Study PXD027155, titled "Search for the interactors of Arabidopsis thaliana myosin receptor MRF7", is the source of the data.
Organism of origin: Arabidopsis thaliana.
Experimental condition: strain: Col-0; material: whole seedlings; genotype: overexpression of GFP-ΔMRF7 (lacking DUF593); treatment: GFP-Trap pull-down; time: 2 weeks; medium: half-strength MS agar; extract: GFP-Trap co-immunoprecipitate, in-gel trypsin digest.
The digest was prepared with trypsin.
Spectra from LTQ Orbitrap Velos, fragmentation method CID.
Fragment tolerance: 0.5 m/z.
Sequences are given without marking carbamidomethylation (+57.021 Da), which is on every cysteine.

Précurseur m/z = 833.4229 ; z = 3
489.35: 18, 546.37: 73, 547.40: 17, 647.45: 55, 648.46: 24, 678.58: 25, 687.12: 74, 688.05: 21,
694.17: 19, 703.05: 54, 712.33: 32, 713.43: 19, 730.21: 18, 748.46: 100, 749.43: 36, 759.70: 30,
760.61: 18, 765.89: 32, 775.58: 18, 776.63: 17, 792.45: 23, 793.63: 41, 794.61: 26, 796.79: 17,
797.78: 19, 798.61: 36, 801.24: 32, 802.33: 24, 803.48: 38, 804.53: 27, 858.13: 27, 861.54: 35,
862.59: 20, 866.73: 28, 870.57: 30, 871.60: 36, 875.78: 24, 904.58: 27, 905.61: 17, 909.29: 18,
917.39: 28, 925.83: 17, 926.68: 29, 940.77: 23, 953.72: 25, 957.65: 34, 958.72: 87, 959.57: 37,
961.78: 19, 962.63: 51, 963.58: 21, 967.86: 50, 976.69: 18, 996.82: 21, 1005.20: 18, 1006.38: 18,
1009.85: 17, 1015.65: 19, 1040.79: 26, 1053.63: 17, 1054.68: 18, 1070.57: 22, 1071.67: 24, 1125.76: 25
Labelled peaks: y4 (489.35), y5 (546.37), y6 (647.45), y7 (748.46), y8 (861.54), y9 (962.63), y10 (1125.76), y12 2+ (694.17), y18 2+ (1009.85), b8 (793.63), b10 (1054.68), b13 2+ (687.12), b16 2+ (875.78), b18 2+ (976.69), b19 2+ (1005.20), b20 2+ (1040.79), b8-H2O (775.58), b16-H2O 2+ (866.73), y5 M+1 (547.40), y6 M+1 (648.46), y7 M+1 (749.43), b8 M+1 (794.61), y8 M+1 (862.59), y9 M+1 (963.58)
Matches:
- HALGTITVFNGNFYTLTTGANER with an M+1 precursor, 55%
- HALGTITVFN[Deamidated]GNFYTLTTGANER, 25%
- HALGTITVFNGN[Deamidated]FYTLTTGANER, 5%
Neutral mass: 2497.247 Da (M+1 peak)